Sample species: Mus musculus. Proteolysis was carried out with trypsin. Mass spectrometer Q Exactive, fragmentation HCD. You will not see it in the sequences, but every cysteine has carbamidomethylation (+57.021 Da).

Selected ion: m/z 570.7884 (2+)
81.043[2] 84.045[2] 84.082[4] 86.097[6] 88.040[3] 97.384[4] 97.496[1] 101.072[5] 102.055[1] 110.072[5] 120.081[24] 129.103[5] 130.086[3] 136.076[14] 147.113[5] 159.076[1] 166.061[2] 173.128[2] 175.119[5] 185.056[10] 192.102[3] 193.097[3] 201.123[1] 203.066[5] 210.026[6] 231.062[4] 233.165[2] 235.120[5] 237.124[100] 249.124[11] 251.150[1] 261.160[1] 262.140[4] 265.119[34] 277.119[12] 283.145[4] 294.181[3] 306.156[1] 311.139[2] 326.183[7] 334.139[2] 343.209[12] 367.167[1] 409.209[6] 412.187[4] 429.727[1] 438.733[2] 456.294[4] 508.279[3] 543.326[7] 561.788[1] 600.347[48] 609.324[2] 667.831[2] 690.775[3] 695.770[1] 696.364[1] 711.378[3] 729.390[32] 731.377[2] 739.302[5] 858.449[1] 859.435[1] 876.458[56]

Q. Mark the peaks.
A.
175.119	y1
343.209	y3
456.294	y4
543.326	y5
600.347	y6
729.390	y7
876.458	y8
438.733	y8(2+)
265.119	b2
412.187	b3
326.183	y3-NH3
711.378	y7-H2O
858.449	y8-H2O
859.435	y8-NH3
429.727	y8-H2O(2+)
237.124	a2
561.788	prec-H2O(2+)
173.128	int(SL-CO)
201.123	int(SL)
249.124	int(FQ(+0.98)-CO)
277.119	int(FQ(+0.98))
283.145	int(YF-CO)
311.139	int(YF)
334.139	int(FQ(+0.98)G)
86.097	imm(L/I)
120.081	imm(F)
136.076	imm(Y)

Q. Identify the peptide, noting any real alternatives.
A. TYFQ(+0.98)GSLPAR 99%

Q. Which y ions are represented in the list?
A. y1, y3, y4, y5, y6, y7 and y8.

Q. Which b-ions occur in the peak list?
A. b2 and b3.

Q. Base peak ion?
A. mz=237.124; ion=a2; description=the first 2 residues (TY), charge 1+, minus CO